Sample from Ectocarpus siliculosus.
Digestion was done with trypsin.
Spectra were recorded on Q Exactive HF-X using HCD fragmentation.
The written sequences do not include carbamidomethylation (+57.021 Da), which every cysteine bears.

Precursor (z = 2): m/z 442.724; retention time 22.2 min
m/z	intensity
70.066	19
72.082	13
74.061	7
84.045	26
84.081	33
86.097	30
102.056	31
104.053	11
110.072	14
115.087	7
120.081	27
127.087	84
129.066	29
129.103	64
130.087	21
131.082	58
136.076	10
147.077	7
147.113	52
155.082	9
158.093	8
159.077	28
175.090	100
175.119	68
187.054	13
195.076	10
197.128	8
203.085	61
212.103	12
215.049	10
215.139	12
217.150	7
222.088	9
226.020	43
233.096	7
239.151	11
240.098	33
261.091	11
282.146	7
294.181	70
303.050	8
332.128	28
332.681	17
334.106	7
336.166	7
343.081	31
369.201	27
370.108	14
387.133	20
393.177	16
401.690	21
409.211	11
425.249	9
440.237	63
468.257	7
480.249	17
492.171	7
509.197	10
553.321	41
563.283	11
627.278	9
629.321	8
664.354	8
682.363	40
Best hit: AMEIAGHR (0.99)
PTMs: none
Share of listed intensity explained: 38%
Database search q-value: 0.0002
Protein's organism: Ectocarpus siliculosus
Neutral mass: 883.433 Da
Order taken from the database: A1-M2, G6-H7
Interpreted peaks: y1 (175.119), y3 (369.201), y4 (440.237), y5 (553.321), y6 (682.363), b2 (203.085), b3 (332.128), y1-NH3 (158.093), y6-H2O (664.354), y6-H2O^2+ (332.681), a2 (175.090), E-H2O immonium (84.045), L/I immonium (86.097), E immonium (102.056), M immonium (104.053), H immonium (110.072)